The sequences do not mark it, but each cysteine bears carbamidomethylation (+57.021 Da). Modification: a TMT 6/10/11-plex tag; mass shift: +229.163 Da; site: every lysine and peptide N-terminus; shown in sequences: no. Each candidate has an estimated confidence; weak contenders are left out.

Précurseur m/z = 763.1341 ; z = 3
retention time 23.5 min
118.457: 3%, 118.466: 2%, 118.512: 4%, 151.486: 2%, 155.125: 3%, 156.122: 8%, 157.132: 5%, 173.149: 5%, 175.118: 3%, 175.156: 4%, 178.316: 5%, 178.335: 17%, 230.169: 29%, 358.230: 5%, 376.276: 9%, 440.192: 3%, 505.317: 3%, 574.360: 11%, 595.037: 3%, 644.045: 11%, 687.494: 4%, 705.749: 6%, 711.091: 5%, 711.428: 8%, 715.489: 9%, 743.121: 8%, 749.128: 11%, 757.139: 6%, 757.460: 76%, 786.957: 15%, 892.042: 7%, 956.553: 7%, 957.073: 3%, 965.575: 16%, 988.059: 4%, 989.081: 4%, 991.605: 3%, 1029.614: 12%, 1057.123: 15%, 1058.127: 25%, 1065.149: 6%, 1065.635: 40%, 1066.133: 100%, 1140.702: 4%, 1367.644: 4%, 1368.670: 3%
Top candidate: QKPQAERKEEK - 99%
Elemental formula: C89[13C]16H179N23[15N]4O28; Precursor mass error: -1.2 ppm; Share of listed intensity explained: 38%; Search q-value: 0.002; Source protein: Elongation factor 1-gamma (EEF1G, P26641); Residues: 242-252; Protein's organism: Homo sapiens; Stretches of unproven order: P3-E6, K8-E9
Peak labels: [(757.460, "precursor-NH3+++"), (230.169, "intact tag"), (965.575, "y10++"), (786.957, "y9++"), (574.360, "y5++"), (715.489, "b2+"), (376.276, "y1+"), (956.553, "b10++"), (892.042, "b9++"), (757.139, "precursor-H2O+++"), (358.230, "b1+"), (687.494, "a2+"), (505.317, "y2+"), (957.073, "y10-NH3++"), (991.605, "y4+")]

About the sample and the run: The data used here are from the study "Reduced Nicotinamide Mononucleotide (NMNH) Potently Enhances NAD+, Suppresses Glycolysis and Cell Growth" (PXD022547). The sample comes from Homo sapiens. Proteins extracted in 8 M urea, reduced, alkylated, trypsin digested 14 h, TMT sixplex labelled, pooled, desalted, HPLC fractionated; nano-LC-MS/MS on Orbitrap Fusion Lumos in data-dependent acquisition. Recorded for this sample: material: cultured cells. Protein digestion was performed with trypsin. The spectra come from Orbitrap Fusion Lumos, and fragmentation was by HCD.